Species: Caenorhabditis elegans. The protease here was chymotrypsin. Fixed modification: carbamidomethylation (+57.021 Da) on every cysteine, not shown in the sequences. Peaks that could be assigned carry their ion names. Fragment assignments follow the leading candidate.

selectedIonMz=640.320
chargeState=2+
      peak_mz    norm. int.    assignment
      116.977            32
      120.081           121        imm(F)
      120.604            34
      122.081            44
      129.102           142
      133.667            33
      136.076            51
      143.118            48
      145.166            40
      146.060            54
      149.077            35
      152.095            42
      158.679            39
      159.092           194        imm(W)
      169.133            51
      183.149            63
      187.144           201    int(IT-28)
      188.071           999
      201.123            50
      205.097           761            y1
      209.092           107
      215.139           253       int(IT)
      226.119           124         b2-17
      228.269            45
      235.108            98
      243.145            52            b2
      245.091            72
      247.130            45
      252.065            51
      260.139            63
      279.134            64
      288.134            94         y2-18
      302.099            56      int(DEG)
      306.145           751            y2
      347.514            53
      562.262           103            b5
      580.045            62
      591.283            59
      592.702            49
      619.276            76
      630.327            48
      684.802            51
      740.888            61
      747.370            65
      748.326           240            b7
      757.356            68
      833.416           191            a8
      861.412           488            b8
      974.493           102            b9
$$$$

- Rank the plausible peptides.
  NKGFDEGIITW 99%

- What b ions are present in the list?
  b2, b5, b7, b8 and b9.